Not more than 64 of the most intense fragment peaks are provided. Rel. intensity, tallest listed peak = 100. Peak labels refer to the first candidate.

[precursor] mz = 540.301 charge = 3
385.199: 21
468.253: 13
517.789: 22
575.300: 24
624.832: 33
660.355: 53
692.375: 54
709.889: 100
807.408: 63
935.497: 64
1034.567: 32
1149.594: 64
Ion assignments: {"692.38": "y6", "807.41": "y7", "935.50": "y8", "468.25": "y8(2+)", "1034.57": "y9", "517.79": "y9(2+)", "1149.59": "y10", "575.30": "y10(2+)", "624.83": "y11(2+)", "660.36": "y12(2+)", "709.89": "y13(2+)"}
Call: TVVAVDVKDTRPGYV
Conf.: confident, 99%
Alternatives: none found
Molecular formula: C72H119N19O23; Calculated mass: 1617.8726 Da; Cleavages seen: 8 of 14

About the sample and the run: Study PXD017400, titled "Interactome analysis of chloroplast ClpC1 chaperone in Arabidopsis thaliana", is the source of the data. Material from Arabidopsis thaliana was analysed. Sample details: material: rosette leaf, StrepTactin affinity eluate. Digestion: trypsin. The mass spectrometer used for acquisition was Q Exactive.